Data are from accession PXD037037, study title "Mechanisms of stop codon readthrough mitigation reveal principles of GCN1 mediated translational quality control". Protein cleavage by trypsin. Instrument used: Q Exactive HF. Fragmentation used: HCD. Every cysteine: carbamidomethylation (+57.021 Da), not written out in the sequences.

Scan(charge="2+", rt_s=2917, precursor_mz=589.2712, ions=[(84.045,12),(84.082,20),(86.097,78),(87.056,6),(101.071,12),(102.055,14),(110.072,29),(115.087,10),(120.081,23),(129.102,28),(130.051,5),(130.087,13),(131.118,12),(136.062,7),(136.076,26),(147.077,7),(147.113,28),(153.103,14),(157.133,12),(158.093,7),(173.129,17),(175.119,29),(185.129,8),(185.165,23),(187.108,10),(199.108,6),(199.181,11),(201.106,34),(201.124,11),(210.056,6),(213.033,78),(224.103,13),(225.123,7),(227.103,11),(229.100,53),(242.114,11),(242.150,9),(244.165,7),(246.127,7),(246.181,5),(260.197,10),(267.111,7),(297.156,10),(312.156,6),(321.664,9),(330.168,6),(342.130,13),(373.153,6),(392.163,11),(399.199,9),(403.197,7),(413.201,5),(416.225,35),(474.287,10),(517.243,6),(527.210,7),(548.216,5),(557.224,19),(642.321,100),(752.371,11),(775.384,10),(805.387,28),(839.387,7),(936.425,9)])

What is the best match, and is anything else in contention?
{"GSPMYPEPSGR": "99%"}

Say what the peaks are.
y1 at 175.119 | y4 at 416.225 | y6 at 642.321 | y6^2 at 321.664 | y7 at 805.387 | y7^2 at 403.197 | y8 at 936.425 | y9^2 at 517.243 | b3 at 242.114 | b4 at 373.153 | y1-NH3 at 158.093 | y4-NH3 at 399.199 | b3-H2O at 224.103 | internal PMY at 392.163 | imm. E-H2O at 84.045 | imm. E at 102.055 | imm. Y at 136.076

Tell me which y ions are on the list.
y1, y4, y6, y7, y8 and y9.